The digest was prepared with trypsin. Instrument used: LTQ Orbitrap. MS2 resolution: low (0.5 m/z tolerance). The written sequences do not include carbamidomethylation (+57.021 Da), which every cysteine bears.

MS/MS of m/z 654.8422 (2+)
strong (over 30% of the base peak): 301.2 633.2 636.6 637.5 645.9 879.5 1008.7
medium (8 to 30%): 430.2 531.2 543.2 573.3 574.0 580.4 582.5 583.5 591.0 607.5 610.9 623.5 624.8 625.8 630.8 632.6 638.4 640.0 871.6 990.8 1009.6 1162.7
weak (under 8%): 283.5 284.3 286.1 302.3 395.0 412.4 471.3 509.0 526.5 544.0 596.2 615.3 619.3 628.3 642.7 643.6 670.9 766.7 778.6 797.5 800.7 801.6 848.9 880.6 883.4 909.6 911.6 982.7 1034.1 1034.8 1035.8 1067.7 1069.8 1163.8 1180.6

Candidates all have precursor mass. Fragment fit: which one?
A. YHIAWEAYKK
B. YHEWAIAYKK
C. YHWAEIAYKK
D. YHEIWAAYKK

D: YHEIWAAYKK.

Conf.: near certain, 99%
Matched peaks: precursor-H2O++ (645.9), y8 (1008.7), b2 (301.2), y7 (879.5), y8 isotope (1009.6), b4 (543.2), b7 (871.6), b3 (430.2), b9 (1162.7), y5 (580.4), b4 isotope (544.0), y7 isotope (880.6), b9 isotope (1163.8)